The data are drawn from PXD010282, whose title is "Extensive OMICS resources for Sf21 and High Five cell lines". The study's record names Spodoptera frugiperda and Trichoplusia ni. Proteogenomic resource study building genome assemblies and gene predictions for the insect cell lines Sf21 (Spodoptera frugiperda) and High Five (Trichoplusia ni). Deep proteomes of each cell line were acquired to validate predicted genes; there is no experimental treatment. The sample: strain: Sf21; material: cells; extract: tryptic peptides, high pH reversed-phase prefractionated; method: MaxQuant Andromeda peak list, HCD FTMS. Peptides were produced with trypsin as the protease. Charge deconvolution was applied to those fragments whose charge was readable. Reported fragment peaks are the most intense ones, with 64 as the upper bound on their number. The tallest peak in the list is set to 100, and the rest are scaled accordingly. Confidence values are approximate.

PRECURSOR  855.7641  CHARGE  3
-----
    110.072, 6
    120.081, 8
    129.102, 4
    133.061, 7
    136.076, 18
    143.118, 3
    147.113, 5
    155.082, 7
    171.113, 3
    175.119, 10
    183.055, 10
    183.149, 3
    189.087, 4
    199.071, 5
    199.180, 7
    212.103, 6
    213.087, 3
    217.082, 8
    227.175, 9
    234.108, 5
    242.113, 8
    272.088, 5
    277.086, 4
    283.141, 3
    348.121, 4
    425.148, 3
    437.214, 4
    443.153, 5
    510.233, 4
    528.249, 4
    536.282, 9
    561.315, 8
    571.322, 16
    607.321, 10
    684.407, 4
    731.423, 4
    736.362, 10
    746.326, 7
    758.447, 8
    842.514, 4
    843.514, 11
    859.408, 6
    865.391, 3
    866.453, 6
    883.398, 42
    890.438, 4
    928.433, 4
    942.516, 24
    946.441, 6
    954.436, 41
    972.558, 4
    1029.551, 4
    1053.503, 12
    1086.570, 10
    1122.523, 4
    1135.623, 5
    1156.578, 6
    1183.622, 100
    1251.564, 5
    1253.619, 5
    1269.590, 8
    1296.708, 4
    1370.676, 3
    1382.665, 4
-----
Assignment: HGLEVAEM[+15.9949]AVSELPGSPNAVWTVR
Match confidence: 0.99
Could also be: none found
Formula: C112H177N31O36S
Calculated monoisotopic mass: 2564.2693 Da
Mass error: +0.4 ppm
Explained intensity: 66%
Bonds covered: 15 of 23
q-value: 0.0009
Labelled peaks: 175.119 [y(1)] | 561.315 [y(4)] | 731.423 [y(6)] | 942.516 [y(8)] | 1029.551 [y(9)] | 1086.570 [y(10)] | 1183.622 [y(11)] | 1296.708 [y(12)] | 437.214 [b(4)] | 536.282 [b(5)] | 607.321 [b(6)] | 736.362 [b(7)] | 883.398 [b(8)] | 954.436 [b(9)] | 1053.503 [b(10)] | 1269.590 [b(12)] | 1382.665 [b(13)] | 865.391 [b(8)-18] | 890.438 [b(9)-64] | 1122.523 [b(11)-18] | 1251.564 [b(12)-18] | 143.118 [int. GL-28] | 155.082 [int. PG] | 171.113 [int. GL] | 189.087 [int. SE-28] | 199.071 [int. SE-18] | 212.103 [int. PN] | 217.082 [int. SE] | 242.113 [int. PGS] | 277.086 [int. EM[+15.9949]] | 283.141 [int. PNA] | 348.121 [int. AEM[+15.9949]] | 110.072 [immonium H]